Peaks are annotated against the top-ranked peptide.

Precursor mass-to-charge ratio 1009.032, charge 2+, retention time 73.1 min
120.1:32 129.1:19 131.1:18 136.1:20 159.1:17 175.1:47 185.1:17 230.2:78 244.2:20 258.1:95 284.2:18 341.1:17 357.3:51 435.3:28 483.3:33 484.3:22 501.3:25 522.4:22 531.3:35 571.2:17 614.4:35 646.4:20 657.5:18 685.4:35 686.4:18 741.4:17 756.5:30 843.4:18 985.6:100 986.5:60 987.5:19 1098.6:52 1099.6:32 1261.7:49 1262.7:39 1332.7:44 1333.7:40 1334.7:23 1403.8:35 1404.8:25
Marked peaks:
  131.1 a1
  136.1 Y immonium
  159.1 b1
  175.1 y1
  230.2 a2
  258.1 b2
  357.3 b3
  483.3 b5-H2O
  501.3 b5
  531.3 y4
  614.4 b6
  646.4 y5
  657.5 a7
  685.4 b7
  686.4 b7 isotope
  756.5 b8
  985.6 y8
  986.5 y8 isotope
  1098.6 y9
  1099.6 y9 isotope
  1261.7 y10
  1262.7 y10 isotope
  1332.7 y11
  1333.7 y11 isotope
  1403.8 y12
  1404.8 y12 isotope
Peptide matches: {"(cam)-TVVSGLAAYLPLEDLQDR": "probable, 85%", "something else": "outside chance, 15%"}
Mods: carbamidomethylation on the N-terminus; Theoretical neutral mass: 2016.0528 Da; Bonds covered: 12 of 17; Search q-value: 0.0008; Source protein: Tyrosine--tRNA ligase (A0A913X7R6); Location: 455-472; Protein's organism: Exaiptasia diaphana; Neutral mass: 2016.049 Da; Stretches of unproven order: S4-G5, P11-E13, L15-D17

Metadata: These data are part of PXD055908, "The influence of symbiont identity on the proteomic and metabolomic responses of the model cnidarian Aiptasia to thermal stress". The analysed material came from Exaiptasia diaphana. Sample details: material: host tissue fraction (symbionts removed). Digestion of the proteins employed trypsin. Tandem mass spectra were obtained on Orbitrap Fusion Lumos by means of HCD fragmentation. The fragment scans are low resolution (about ±0.5 m/z).